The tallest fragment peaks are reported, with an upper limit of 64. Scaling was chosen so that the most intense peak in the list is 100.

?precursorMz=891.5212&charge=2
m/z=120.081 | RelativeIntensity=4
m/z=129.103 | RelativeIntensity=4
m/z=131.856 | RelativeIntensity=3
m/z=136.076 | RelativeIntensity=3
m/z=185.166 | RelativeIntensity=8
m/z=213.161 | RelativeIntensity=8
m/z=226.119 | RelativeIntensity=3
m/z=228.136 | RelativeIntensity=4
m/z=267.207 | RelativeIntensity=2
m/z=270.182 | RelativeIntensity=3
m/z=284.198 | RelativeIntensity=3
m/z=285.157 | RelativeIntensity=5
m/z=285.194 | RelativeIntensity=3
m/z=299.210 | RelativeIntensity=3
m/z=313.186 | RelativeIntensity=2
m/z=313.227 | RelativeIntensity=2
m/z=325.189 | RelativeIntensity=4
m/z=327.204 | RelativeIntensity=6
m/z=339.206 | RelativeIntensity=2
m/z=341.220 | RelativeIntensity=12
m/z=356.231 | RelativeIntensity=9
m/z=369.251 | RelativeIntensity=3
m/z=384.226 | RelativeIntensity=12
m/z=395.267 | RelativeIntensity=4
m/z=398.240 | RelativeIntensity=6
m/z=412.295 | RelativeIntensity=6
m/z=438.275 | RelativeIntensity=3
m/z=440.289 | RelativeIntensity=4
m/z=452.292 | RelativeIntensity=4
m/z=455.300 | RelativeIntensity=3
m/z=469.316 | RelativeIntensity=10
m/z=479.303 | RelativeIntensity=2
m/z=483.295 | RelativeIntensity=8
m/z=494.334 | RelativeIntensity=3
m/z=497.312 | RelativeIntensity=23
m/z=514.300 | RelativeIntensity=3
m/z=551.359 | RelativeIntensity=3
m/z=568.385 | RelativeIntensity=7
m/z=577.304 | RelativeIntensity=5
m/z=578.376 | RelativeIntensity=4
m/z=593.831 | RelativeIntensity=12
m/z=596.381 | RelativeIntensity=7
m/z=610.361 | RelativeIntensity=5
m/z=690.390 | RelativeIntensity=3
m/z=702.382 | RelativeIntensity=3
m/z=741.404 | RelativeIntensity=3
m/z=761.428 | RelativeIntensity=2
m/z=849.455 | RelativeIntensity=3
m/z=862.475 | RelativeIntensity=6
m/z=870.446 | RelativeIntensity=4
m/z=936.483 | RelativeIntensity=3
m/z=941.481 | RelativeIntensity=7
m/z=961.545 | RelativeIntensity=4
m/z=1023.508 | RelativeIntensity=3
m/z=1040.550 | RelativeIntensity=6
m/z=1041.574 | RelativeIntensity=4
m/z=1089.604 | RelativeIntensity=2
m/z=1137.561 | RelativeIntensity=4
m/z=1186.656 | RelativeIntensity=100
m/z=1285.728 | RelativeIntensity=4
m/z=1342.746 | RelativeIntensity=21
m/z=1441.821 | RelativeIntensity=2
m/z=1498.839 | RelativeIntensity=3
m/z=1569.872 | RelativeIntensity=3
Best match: IVAGVGVPQVTAIMEAVK (prob. 99%)
PTMs: none | Elemental formula: C80H140N20O23S | Calculated mass: 1781.0121 Da | Mass error: +8.8 ppm | Matched intensity: 71% | Backbone bonds with an ion: 12 of 17 | Protein match: Inosine-5'-monophosphate dehydrogenase (guaB, Q72D85) | Residues: 308-325 | Order taken from the database: I1-V2, M14-K18
Fragment ions:
m/z=120.081 | RelativeIntensity=4 | id=unassigned
m/z=129.103 | RelativeIntensity=4 | id=y1-H2O
m/z=131.856 | RelativeIntensity=3 | id=unassigned
m/z=136.076 | RelativeIntensity=3 | id=unassigned
m/z=185.166 | RelativeIntensity=8 | id=a2
m/z=213.161 | RelativeIntensity=8 | id=b2
m/z=226.119 | RelativeIntensity=3 | id=int PQ
m/z=228.136 | RelativeIntensity=4 | id=int QV
m/z=267.207 | RelativeIntensity=2 | id=unassigned
m/z=270.182 | RelativeIntensity=3 | id=unassigned
m/z=284.198 | RelativeIntensity=3 | id=b3
m/z=285.157 | RelativeIntensity=5 | id=int AGVG
m/z=285.194 | RelativeIntensity=3 | id=unassigned
m/z=299.210 | RelativeIntensity=3 | id=y3-H2O
m/z=313.186 | RelativeIntensity=2 | id=unassigned
m/z=313.227 | RelativeIntensity=2 | id=a4
m/z=325.189 | RelativeIntensity=4 | id=int VPQ
m/z=327.204 | RelativeIntensity=6 | id=int VAGV
m/z=339.206 | RelativeIntensity=2 | id=unassigned
m/z=341.220 | RelativeIntensity=12 | id=b4
m/z=356.231 | RelativeIntensity=9 | id=unassigned
m/z=369.251 | RelativeIntensity=3 | id=unassigned
m/z=384.226 | RelativeIntensity=12 | id=unassigned
m/z=395.267 | RelativeIntensity=4 | id=unassigned
m/z=398.240 | RelativeIntensity=6 | id=unassigned
m/z=412.295 | RelativeIntensity=6 | id=a5
m/z=438.275 | RelativeIntensity=3 | id=unassigned
m/z=440.289 | RelativeIntensity=4 | id=b5
m/z=452.292 | RelativeIntensity=4 | id=unassigned
m/z=455.300 | RelativeIntensity=3 | id=unassigned
m/z=469.316 | RelativeIntensity=10 | id=a6
m/z=479.303 | RelativeIntensity=2 | id=b6-H2O
m/z=483.295 | RelativeIntensity=8 | id=unassigned
m/z=494.334 | RelativeIntensity=3 | id=unassigned
m/z=497.312 | RelativeIntensity=23 | id=b6
m/z=514.300 | RelativeIntensity=3 | id=unassigned
m/z=551.359 | RelativeIntensity=3 | id=unassigned
m/z=568.385 | RelativeIntensity=7 | id=a7
m/z=577.304 | RelativeIntensity=5 | id=y5
m/z=578.376 | RelativeIntensity=4 | id=unassigned
m/z=593.831 | RelativeIntensity=12 | id=y11++
m/z=596.381 | RelativeIntensity=7 | id=b7
m/z=610.361 | RelativeIntensity=5 | id=int PQVTAI
m/z=690.390 | RelativeIntensity=3 | id=y6
m/z=702.382 | RelativeIntensity=3 | id=unassigned
m/z=741.404 | RelativeIntensity=3 | id=y15-NH3++
m/z=761.428 | RelativeIntensity=2 | id=y7
m/z=849.455 | RelativeIntensity=3 | id=unassigned
m/z=862.475 | RelativeIntensity=6 | id=y8
m/z=870.446 | RelativeIntensity=4 | id=unassigned
m/z=936.483 | RelativeIntensity=3 | id=unassigned
m/z=941.481 | RelativeIntensity=7 | id=unassigned
m/z=961.545 | RelativeIntensity=4 | id=y9
m/z=1023.508 | RelativeIntensity=3 | id=unassigned
m/z=1040.550 | RelativeIntensity=6 | id=unassigned
m/z=1041.574 | RelativeIntensity=4 | id=unassigned
m/z=1089.604 | RelativeIntensity=2 | id=y10
m/z=1137.561 | RelativeIntensity=4 | id=unassigned
m/z=1186.656 | RelativeIntensity=100 | id=y11
m/z=1285.728 | RelativeIntensity=4 | id=y12
m/z=1342.746 | RelativeIntensity=21 | id=y13
m/z=1441.821 | RelativeIntensity=2 | id=y14
m/z=1498.839 | RelativeIntensity=3 | id=y15
m/z=1569.872 | RelativeIntensity=3 | id=y16
Probable co-eluting peptide: FANISKENIYEILNSSFSTPEIR (3+), giving y4 514.300, y6 702.382, y7 849.455, y8 936.483, y10 1137.561

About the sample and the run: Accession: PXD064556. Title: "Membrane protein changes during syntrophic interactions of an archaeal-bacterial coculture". Organisms in this study: Nitratidesulfovibrio vulgaris str. Hildenborough and Methanococcus maripaludis S2. The study examines how membrane proteins change when the methanogenic archaeon Methanococcus maripaludis grows in syntrophic coculture with the bacterium Desulfovibrio vulgaris. Monocultures of each partner and cocultures were grown anaerobically in CCMA medium to stationary phase, in 5 biological replicates each, and analysed by label-free proteomics. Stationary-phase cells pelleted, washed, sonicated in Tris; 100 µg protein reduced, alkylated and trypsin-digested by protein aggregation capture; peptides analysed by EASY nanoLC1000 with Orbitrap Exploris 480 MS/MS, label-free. Experimental condition: material: whole cells; medium: CCMA medium, anaerobic, 37 °C; time: stationary phase. Enzyme: trypsin. These are HCD spectra acquired on Orbitrap Exploris 480.